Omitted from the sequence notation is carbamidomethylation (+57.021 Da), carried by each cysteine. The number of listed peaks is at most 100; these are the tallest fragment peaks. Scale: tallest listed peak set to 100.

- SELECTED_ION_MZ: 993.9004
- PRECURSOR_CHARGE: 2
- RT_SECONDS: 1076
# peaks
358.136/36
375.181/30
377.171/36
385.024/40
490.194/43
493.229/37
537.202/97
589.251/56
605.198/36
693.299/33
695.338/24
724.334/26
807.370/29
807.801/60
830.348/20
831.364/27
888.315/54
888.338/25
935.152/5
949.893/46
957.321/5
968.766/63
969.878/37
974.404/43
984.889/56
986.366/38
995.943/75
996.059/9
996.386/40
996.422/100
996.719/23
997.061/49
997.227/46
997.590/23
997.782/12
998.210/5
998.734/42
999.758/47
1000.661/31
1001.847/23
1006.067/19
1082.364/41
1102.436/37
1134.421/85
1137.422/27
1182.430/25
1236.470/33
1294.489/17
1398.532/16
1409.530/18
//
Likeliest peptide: LVCSEYTCSGHGVCDSR
Probability: 0.90
Other contenders: none found
Modified residues: only the fixed ones
Formula: C78H123N25O30S3
Monoisotopic mass: 1985.8030 Da
Mass error: -8.4 ppm
Backbone bonds with an ion: 8 of 16
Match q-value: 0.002
Fragment assignments:
- y3, 377.171
- y4, 537.202
- b5, 589.251
- y6, 693.299
- y14^2, 807.801
- y7, 830.348
- y9, 974.404
- precursor-18^2, 984.889
- y10, 1134.421
- b11, 1294.489
- y12, 1398.532

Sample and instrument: Sample details: organism: Macaca fascicularis; material: sperm. Digested with trypsin. Spectrometer: timsTOF Pro.